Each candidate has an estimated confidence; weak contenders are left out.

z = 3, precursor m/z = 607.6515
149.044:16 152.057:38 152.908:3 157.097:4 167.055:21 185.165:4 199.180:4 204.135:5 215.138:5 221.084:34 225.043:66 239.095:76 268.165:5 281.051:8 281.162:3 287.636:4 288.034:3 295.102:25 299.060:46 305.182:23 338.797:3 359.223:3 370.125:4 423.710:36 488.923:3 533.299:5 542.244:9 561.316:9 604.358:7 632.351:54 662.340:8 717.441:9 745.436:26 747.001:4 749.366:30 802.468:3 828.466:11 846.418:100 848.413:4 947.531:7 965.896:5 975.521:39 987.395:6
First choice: IRYQALTEPSELDTGK, 99%
Mods: none; Theoretical neutral mass: 1819.9316 Da; Share of listed intensity explained: 49%; Protein: Heat shock protein 90 (hsp-90, Q18688)
Ions assigned: 204.135: y2, 215.138: int(LT), 281.162: b4++, 305.182: y3, 423.710: y8++, 533.299: y5, 542.244: int(PSELD), 561.316: b4, 604.358: a5, 632.351: b5, 662.340: y6, 717.441: a6, 745.436: b6, 749.366: y7, 828.466: b7-H2O, 846.418: y8, 947.531: a8, 975.521: b8

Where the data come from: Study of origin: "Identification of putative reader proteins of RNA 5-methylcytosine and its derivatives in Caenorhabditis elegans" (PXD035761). Sample species: Caenorhabditis elegans. Recorded for this sample: material: whole worm lysate, RNA bait pulldown; time: gravid adult; medium: NGM plates with E. coli HB101. Enzyme: trypsin. Data were collected on Q Exactive. Where isotope peaks gave a fragment's charge, it was converted to its singly charged m/z.